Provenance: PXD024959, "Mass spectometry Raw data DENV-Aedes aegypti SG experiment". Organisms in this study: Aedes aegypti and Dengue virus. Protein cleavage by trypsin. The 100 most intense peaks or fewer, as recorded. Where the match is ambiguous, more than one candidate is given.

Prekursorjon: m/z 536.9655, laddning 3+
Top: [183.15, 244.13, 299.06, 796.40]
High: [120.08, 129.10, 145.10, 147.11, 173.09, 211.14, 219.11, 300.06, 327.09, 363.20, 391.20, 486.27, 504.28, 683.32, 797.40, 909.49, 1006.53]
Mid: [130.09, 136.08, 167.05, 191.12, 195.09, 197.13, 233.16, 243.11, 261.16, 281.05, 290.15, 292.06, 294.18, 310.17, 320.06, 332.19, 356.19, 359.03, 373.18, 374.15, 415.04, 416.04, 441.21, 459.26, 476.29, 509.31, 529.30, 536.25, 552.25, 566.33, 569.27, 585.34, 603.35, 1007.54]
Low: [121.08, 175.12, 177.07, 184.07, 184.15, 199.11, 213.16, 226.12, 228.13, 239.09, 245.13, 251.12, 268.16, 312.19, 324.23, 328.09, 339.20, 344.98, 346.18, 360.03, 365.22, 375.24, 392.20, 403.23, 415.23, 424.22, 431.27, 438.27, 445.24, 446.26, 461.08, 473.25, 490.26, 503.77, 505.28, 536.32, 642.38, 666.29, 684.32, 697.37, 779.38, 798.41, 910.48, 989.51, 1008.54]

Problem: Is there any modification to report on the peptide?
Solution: No modification to report.

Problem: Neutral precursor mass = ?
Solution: Neutral mass: 1607.875 Da; formula: (m/z − 1.00728) × 3.

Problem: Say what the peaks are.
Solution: 147.11 y1 +K | 310.17 y2 +Y | 441.21 y3 +M | 569.27 y4 +Q | 683.32 y5 +N | 796.40 y6 +L | 909.49 y7 +I | 1006.53 y8 +P | 503.77 y8++ | 173.09 b2 +TA | 244.13 b3 +A | 391.20 b4 +F | 504.28 b5 +L | 603.35 b6 +V | 129.10 y1-H2O | 130.09 y1-NH3 | 552.25 y4-NH3 | 666.29 y5-NH3 | 779.38 y6-NH3 | 989.51 y8-NH3 | 226.12 b3-H2O | 373.18 b4-H2O | 486.27 b5-H2O | 585.34 b6-H2O | 145.10 a2 | 363.20 a4 | 476.29 a5 | 183.15 int. PI-CO | 191.12 int. AF-CO | 197.13 int. VP | 211.14 int. PI | 213.16 int. LV | 219.11 int. AF | 228.13 int. LN | 233.16 int. FL-CO | 243.11 int. NQ | 261.16 int. FL | 290.15 int. AAF | 324.23 int. PIL | 332.19 int. AFL | 356.19 int. LNQ | 374.15 int. NQM | 403.23 int. AAFL | 566.33 int. PILNQ | 697.37 int. PILNQM | 120.08 imm F | 136.08 imm Y | 121.08 imm F M+1 | 184.15 int. PI-CO M+1 | 245.13 b3 M+1 | 392.20 b4 M+1 | 505.28 b5 M+1 | 684.32 y5 M+1 | 797.40 y6 M+1 | 798.41 y6 M+2 | 1007.54 y8 M+1 | 1008.54 y8 M+2

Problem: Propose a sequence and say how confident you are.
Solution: TAAFLVPILNQMYK
Reliability: 99%

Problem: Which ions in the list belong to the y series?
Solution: y1, y2, y3, y4, y5, y6, y7 and y8.

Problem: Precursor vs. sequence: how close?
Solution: Against the calculated m/z of 536.9655, the error is +0.1 ppm.

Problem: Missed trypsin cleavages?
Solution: Missed cleavages: none.